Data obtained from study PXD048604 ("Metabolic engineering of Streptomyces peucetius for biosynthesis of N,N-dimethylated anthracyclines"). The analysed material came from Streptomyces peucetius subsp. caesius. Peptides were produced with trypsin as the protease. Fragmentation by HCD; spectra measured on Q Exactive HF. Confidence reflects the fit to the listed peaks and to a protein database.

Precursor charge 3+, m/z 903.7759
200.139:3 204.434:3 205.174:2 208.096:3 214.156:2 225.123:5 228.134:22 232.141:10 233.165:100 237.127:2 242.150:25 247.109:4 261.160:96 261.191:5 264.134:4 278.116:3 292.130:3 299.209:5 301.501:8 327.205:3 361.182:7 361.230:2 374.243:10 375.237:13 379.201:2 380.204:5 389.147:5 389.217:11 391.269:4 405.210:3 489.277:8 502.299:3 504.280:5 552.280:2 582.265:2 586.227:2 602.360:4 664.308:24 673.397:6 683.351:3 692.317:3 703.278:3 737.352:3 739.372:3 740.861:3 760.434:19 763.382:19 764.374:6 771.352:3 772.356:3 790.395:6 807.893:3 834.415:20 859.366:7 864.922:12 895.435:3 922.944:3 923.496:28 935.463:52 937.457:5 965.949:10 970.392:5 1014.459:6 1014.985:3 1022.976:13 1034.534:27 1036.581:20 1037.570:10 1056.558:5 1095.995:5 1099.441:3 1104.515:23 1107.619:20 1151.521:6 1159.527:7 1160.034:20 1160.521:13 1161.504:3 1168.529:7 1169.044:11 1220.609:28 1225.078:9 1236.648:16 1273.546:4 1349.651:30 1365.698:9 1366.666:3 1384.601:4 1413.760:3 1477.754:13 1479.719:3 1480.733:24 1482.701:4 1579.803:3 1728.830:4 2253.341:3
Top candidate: LFIQYNSDGGHKEWVTAVC[+57.0215]ESIR
Match probability: 99%
Other possibilities: none found
Modified residues: carbamidomethylation on C19; Precursor error: +1.5 ppm; Precursor neutral mass: 2708.306 Da; Residues whose order the peaks leave open: L1-F2, S7-D8, S21-R23
Fragment ions:
233.165 a2
261.160 b2
935.463 y8
1349.651 y11
1220.609 y10
1034.534 y9
242.150 int(IQ)
664.308 y5
1104.515 y19²⁺
834.415 y7
1160.034 y20-NH3²⁺
763.382 y6
1022.976 y18²⁺
375.237 y3
1477.754 y12
864.922 y15²⁺
389.217 int(FIQ)
374.243 b3
965.949 y17²⁺
1225.078 y21²⁺
1159.527 b20-NH3²⁺
1168.529 y20²⁺
1014.459 y18-NH3²⁺
380.204 int(GGHK)
389.147 int(VC[+57.0215]E)
1095.995 y19-NH3²⁺
504.280 y4
264.134 int(QY-CO)
1728.830 y15
502.299 b4
1014.985 b18-NH3²⁺
278.116 int(YN)
807.893 y13²⁺
405.210 int(IQY)
292.130 int(QY)
739.372 y12²⁺
552.280 int(FIQY)
214.156 int(IQ-CO)
Likely also present: GGIVDEEALYSALKEGR (2+, m/z 903.97): b3 228.134, y2 232.141, b4 327.205, y3 361.182, y4 489.277, y5 602.360, y6 673.397, y7 760.434, b8 771.352, y8 923.496, y9 1036.581, y10 1107.619, y12 1365.698, y13 1480.733, y14 1579.803